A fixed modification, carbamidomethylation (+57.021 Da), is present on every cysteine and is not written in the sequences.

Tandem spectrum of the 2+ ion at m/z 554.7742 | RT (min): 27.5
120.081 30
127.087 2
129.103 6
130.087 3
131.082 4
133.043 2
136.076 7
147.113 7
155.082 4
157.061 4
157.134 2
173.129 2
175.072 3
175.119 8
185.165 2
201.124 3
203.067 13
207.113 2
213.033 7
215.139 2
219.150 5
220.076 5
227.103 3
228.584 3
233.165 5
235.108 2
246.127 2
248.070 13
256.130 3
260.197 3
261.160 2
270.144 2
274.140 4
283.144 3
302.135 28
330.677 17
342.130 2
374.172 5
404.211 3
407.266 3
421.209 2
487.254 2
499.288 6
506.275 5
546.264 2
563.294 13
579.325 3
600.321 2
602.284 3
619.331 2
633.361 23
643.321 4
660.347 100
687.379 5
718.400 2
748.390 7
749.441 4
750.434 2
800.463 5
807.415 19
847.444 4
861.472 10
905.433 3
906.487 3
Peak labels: 175.119 [y1 +R], 506.275 [y4 +PSF], 563.294 [y5 +G], 660.347 [y6 +P], 330.677 [y6²⁺], 807.415 [y7 +F], 404.211 [y7²⁺], 906.487 [y8 +V], 203.067 [b2 +SD], 302.135 [b3 +V], 643.321 [y6-NH3], 175.072 [a2], 274.140 [a3], 127.087 [int PG-CO], 155.082 [int PG], 207.113 [int SF-CO], 235.108 [int SF], 120.081 [Imm-F]
Peptide matches:
#1 SDVFPGPSFR, 0.99
Modified residues: none
Molecular formula: C51H73N13O15
Calculated monoisotopic mass: 1107.5349 Da
Measured neutral mass: 1107.534 Da
Residues whose order the peaks leave open: S1-D2, P7-F9

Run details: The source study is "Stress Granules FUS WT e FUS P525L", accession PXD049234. The sample was obtained from Homo sapiens. Sample conditions: material: stress granule immunoprecipitate; genotype: FUS wild type; treatment: anti-GFP pull-down (GFP-G3BP1); stress: sodium arsenite 0.5 mM. The peptides come from proteins digested with trypsin. The fragmentation method was HCD, and the measurements were made on Orbitrap Exploris 480.